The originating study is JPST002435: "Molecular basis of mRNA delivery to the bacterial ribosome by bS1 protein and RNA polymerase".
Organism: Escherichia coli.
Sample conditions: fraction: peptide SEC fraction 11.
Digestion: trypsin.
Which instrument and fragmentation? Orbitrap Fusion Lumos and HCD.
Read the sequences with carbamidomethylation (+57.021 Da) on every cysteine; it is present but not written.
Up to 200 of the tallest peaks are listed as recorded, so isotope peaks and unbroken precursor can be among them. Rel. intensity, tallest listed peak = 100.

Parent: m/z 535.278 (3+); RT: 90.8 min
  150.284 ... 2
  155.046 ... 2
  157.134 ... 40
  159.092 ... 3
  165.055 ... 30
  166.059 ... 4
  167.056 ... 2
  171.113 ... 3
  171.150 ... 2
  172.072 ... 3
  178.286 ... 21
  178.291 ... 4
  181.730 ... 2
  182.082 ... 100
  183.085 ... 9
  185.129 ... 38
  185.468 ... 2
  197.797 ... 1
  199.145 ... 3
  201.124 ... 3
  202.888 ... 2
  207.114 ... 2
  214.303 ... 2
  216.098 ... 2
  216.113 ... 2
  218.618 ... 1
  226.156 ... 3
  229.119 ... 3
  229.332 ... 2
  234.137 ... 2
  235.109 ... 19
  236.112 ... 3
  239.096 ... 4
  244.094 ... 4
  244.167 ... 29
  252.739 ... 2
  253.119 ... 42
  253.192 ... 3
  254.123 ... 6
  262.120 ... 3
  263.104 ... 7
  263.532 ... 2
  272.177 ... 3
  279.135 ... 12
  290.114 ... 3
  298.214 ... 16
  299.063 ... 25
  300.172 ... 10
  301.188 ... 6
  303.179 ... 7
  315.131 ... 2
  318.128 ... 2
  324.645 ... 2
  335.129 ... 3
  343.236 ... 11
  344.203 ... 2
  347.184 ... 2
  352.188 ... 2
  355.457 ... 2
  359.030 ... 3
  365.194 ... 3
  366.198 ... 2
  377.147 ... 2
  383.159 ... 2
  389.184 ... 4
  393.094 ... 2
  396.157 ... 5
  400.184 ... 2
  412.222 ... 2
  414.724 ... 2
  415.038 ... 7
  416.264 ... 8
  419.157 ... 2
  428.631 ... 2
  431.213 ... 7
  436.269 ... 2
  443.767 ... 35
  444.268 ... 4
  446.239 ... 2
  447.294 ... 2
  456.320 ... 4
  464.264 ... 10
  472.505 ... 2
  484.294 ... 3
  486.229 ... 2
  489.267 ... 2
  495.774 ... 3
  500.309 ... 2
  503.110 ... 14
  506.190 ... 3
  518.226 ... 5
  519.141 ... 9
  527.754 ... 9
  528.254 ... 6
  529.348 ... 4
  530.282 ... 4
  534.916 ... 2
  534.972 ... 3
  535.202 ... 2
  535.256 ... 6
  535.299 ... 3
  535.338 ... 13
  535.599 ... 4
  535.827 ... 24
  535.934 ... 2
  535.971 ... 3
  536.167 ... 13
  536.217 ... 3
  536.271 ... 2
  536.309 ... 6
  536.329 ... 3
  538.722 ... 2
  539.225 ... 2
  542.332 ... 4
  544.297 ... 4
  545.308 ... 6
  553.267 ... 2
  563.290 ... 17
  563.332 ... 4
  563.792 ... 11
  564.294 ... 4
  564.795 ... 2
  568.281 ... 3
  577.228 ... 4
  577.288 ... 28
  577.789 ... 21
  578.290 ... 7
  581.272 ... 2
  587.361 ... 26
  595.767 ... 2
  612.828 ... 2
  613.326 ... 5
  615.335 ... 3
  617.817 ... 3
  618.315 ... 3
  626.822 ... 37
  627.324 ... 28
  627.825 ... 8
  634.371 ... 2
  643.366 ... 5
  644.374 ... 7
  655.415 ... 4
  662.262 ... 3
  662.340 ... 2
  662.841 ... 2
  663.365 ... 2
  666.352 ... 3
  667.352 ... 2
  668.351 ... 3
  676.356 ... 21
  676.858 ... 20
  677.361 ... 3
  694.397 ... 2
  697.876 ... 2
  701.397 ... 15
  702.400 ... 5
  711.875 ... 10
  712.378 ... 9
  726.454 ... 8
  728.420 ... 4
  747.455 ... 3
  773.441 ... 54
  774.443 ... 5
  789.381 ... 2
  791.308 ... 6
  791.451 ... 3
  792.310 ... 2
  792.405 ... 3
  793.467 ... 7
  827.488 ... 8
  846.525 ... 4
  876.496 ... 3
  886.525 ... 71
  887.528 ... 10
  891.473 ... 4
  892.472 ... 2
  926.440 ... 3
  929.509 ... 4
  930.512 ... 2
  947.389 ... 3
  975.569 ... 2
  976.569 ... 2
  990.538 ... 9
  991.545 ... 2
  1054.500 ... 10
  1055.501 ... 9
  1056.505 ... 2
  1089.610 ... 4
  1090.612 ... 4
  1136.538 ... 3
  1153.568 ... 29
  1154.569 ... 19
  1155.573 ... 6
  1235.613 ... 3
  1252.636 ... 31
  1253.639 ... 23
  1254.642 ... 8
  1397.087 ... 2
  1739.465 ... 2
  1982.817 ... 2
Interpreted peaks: 182.082 y1; 253.119 y2; 352.188 y3; 263.104 b2; 377.147 b3; 506.190 b4; 577.228 b5; 789.381 b7; 926.440 b8; 1054.500 b9; 527.754 b9++; 1153.568 b10; 577.288 b10++; 1252.636 b11; 626.822 b11++; 676.356 b12++; 711.875 b13++; 1136.538 b10-NH3; 568.281 b10-H2O++; 1235.613 b11-NH3; 617.817 b11-H2O++; 618.315 b11-NH3++; 235.109 a2; 298.214 int(VVV); 315.131 int(NEA); 365.194 int(VHQ); 464.264 int(VHQV); 183.085 y1 isotope; 236.112 a2 isotope; 254.123 y2 isotope; 528.254 b9++ isotope; 577.789 b10++ isotope; 578.290 b10++ 2nd isotope; 627.324 b11++ isotope; 627.825 b11++ 2nd isotope; 676.858 b12++ isotope; 677.361 b12++ 2nd isotope; 712.378 b13++ isotope; 1055.501 b9 isotope; 1056.505 b9 2nd isotope; 1154.569 b10 isotope; 1155.573 b10 2nd isotope; 1253.639 b11 isotope; 1254.642 b11 2nd isotope
Proposed peptides:
#1 DFNEALVHQVVVAY [0.99]
Modified residues: none | Elemental formula: C74H110N18O22 | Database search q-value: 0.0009 | Protein's organism: Escherichia coli | Peptide ends: one end was not made by the enzyme | Order taken from the database: D1-F2, L6-V7